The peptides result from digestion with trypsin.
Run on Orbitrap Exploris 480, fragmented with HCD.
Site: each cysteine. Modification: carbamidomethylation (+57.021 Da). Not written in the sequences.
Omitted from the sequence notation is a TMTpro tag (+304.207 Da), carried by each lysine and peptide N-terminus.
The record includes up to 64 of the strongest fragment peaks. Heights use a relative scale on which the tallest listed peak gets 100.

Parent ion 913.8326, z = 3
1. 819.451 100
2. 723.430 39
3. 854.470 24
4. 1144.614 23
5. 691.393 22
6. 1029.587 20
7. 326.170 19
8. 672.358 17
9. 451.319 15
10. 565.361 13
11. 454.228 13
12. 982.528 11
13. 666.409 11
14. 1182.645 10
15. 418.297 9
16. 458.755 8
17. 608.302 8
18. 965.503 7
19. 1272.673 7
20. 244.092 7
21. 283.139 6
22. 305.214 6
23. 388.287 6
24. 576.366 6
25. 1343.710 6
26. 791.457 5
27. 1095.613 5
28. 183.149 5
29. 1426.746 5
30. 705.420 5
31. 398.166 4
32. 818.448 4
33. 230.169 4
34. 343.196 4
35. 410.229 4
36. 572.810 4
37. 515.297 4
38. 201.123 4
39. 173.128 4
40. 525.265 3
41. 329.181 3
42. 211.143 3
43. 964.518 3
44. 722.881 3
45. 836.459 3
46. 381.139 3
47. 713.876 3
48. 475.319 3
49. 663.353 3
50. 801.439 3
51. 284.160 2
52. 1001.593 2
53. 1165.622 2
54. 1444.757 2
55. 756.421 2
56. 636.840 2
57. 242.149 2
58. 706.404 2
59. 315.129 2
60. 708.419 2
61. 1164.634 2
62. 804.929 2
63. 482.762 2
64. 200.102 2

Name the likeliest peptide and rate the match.
1. LGTDQPLDQATISLQMGTNK (99%)

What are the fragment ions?
m/z 173.128: internal IS-CO
m/z 183.149: internal PL-CO
m/z 200.102: internal QA
m/z 201.123: internal IS
m/z 211.143: internal PL
m/z 242.149: internal LQ
m/z 244.092: internal DQ
m/z 305.214: cleaved tag
m/z 315.129: internal DQA
m/z 326.170: internal PLD
m/z 329.181: internal SLQ
m/z 418.297: b1
m/z 451.319: y1
m/z 454.228: internal DQPL
m/z 475.319: b2
m/z 482.762: y6-H2O^2
m/z 525.265: internal PLDQA
m/z 565.361: y2
m/z 576.366: b3
m/z 666.409: y3
m/z 691.393: b4
m/z 705.420: y4-H2O
m/z 706.404: y4-NH3
m/z 723.430: y4
m/z 791.457: a5
m/z 801.439: b5-H2O
m/z 819.451: b5
m/z 836.459: y5-H2O
m/z 854.470: y5
m/z 964.518: y6-H2O
m/z 965.503: y6-NH3
m/z 982.528: y6
m/z 1001.593: a7
m/z 1029.587: b7
m/z 1095.613: y7
m/z 1144.614: b8
m/z 1164.634: y8-H2O
m/z 1165.622: y8-NH3
m/z 1182.645: y8
m/z 1272.673: b9
m/z 1343.710: b10
m/z 1426.746: b11-H2O
m/z 1444.757: b11